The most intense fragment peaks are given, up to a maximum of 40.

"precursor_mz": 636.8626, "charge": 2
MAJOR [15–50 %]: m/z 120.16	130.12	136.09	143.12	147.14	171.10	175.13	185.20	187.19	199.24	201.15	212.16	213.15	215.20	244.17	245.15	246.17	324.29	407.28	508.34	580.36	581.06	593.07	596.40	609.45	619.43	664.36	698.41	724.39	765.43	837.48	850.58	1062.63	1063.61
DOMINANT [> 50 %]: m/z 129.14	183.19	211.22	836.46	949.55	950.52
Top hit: IPILATEQYPK
Confidence: very high
Chemical formula: C60H97N13O17
Source protein: Isochorismatase-like domain-containing protein (A0A913X9P5)
Organism: Exaiptasia diaphana
Neutral mass: 1271.711 Da
Peak identities: 129.14 = y1-H2O | 136.09 = imm. Y | 147.14 = y1 | 183.19 = a2 | 211.22 = b2 | 244.17 = y2 | 324.29 = b3 | 407.28 = y3 | 508.34 = b5 | 580.36 = y10 2+ | 609.45 = b6 | 664.36 = y5 | 765.43 = y6 | 836.46 = y7 | 837.48 = y7 13C | 949.55 = y8 | 950.52 = y8 13C | 1062.63 = y9 | 1063.61 = y9 13C

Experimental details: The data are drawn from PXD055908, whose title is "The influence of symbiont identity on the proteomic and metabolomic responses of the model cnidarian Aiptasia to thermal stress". In terms of species, the sample is from Exaiptasia diaphana. The sample: material: host tissue fraction (symbionts removed). The digestion used trypsin. The mass spectrometer used was Orbitrap Fusion Lumos, with HCD as the fragmentation method. MS2 resolution: low (0.5 m/z tolerance).